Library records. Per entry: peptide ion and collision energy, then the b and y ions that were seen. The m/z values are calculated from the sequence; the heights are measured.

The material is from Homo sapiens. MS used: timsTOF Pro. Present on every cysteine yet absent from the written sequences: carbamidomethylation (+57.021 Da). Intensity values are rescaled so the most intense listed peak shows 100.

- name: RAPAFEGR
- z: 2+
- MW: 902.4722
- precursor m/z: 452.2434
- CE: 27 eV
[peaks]
232.140  17 y2
396.235  12 b4
508.251  13 y4
543.304  34 b5
579.289  19 y5
672.346  34 b6
676.341  100 y6
729.368  17 b7
747.378  79 y7
//

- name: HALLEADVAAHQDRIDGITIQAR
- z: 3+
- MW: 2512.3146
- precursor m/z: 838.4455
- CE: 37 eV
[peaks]
209.103  92 b2
322.187  65 b3
435.271  43 b4
437.243  13 y8^2+
564.314  53 b5
571.836  62 y10^2+
635.351  47 b6
750.378  29 b7
758.452  25 y7
761.908  64 y13^2+
797.426  68 y14^2+
832.945  44 y15^2+
849.446  55 b8
878.442  58 b16^2+
882.479  55 y16^2+
975.511  44 y18^2+
986.563  48 y9
991.521  24 b10
1040.032  76 y19^2+
1096.575  91 y20^2+
1142.664  41 y10
1153.117  100 y21^2+
1188.635  59 y22^2+
//

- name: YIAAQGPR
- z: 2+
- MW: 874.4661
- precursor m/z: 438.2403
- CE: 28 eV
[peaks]
272.172  9 y2
329.193  20 y3
348.192  14 b3
419.229  13 b4
457.252  11 y4
528.289  26 y5
547.287  10 b5
599.326  100 y6
712.410  30 y7
//

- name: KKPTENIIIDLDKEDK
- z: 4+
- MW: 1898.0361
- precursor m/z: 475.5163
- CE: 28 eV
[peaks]
391.182  51 y3
488.253  60 y8^2+
519.277  53 y4
584.340  45 b5
634.304  57 y5
698.383  69 b6
747.388  40 y6
811.467  90 b7
862.415  100 y7
924.551  48 b8
975.499  39 y8
1088.583  17 y9
//

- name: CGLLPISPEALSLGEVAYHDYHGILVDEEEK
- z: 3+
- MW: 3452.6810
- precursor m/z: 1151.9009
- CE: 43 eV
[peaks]
331.143  30 b3
444.228  57 b4
534.241  22 y4
649.268  18 y5
654.364  38 b6
741.396  45 b7
967.492  24 b9
1004.514  31 b19^2+
1023.476  100 y17^2+
1143.559  47 b21^2+
1151.613  16 b11
1357.153  58 y24^2+
1400.669  18 y25^2+
1505.738  42 y27^2+
//